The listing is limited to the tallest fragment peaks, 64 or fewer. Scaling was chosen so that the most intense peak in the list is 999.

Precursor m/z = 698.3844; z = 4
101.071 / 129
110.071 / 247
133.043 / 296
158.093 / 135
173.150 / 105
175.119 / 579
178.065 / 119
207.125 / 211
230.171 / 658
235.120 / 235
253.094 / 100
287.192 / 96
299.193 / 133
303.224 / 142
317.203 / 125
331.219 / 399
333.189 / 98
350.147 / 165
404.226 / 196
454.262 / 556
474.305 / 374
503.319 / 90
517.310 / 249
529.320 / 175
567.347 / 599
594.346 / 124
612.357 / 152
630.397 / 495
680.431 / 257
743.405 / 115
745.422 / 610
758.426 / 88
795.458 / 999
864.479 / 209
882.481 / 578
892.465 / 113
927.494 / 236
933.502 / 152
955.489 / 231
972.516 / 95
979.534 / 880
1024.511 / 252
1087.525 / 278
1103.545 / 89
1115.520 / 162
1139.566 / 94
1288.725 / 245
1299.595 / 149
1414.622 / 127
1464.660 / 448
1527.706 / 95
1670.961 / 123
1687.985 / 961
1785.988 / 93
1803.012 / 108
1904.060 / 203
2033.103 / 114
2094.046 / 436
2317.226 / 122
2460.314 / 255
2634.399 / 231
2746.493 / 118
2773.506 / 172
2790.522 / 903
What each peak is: 175.119: y1 | 474.305: y4 | 743.405: y7 | 1687.985: y13 | 1803.012: y14 | 1904.060: y15 | 2033.103: y16 | 2460.314: y20 | 331.219: b1 | 529.320: b3 | 758.426: b5 | 1103.545: b8 | 2317.226: b17 | 158.093: y1-NH3 | 882.481: y8-NH3 | 1670.961: y13-NH3 | 1785.988: y14-NH3 | 612.357: b4-H2O | 303.224: a1 | 2790.522: p | 101.071: imm. Q | 230.171: tag ion
Match: [TMT6plex]-TPTTQETDGFQVK[TMT6plex]RPGDLSVR, 0.90
Modified residues: a TMT 6/10/11-plex tag on the N-terminus and a TMT 6/10/11-plex tag on K13
Elemental formula: C115[13C]8H202N32[15N]2O39
Calculated mass: 2789.5078 Da
Error: +0.3 ppm
Intensity explained: 37%
Bonds covered: 9 of 20
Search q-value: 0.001
Protein match: SWI/SNF-related matrix-associated actin-dependent regulator of chromatin subfamily D member 3 (SMARCD3, Q6STE5)
Residues: 229-249
Taxon: Homo sapiens
Observed mass: 2789.508 Da

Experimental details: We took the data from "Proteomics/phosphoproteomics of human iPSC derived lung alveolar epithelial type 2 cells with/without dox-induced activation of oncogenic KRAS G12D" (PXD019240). Sample species: Homo sapiens. Sample details: strain: iPSC line with NKX2-1 GFP and SFTPC tdTomato reporters; material: iPSC-derived alveolar epithelial type 2 cells; genotype: doxycycline-inducible KRAS G12D in AAVS1; extract: whole proteome; tmt mix: doxycycline vs vehicle. Digestion of the proteins employed trypsin. Instrument | Q Exactive HF-X. Processing: isotope clusters collapsed and converted to charge 1; other peaks left as measured.